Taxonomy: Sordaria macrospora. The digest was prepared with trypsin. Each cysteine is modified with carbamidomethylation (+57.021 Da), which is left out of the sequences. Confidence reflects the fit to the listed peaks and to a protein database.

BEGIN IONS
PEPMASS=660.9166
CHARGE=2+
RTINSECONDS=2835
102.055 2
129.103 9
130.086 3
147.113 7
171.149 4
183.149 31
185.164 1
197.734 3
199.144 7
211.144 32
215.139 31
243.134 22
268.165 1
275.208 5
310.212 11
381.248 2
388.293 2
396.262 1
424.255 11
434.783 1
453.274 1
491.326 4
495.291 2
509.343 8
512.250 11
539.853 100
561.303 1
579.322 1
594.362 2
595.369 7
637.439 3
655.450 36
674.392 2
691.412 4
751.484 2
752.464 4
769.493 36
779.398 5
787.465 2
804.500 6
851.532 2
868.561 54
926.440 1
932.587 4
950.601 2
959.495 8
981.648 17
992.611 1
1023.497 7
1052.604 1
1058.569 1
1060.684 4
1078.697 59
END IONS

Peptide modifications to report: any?
No, none.

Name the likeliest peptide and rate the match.
LEPLVNPGLLKK, 0.99

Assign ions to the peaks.
Imm-E = 102.055; y1-H2O = 129.103; y1-NH3 = 130.086; y1 = 147.113; internal-PL-CO = 183.149; internal-PL = 211.144; a2 = 215.139; b2 = 243.134; internal-PGL = 268.165; y2 = 275.208; internal-PLV = 310.212; internal-PGLL = 381.248; y3 = 388.293; internal-PLVN = 424.255; y8++ = 434.783; b4 = 453.274; y9++ = 491.326; internal-PGLLK = 509.343; y10++ = 539.853; y11-H2O++ = 595.369; y6 = 655.450; y7-NH3 = 752.464; y7 = 769.493; y8-NH3 = 851.532; y8 = 868.561; y9 = 981.648; y10 = 1078.697

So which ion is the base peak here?
The ion at m/z 539.853 is y10++, corresponding to the last 10 residues (PLVNPGLLKK), charge 2+.

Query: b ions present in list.
b2 and b4.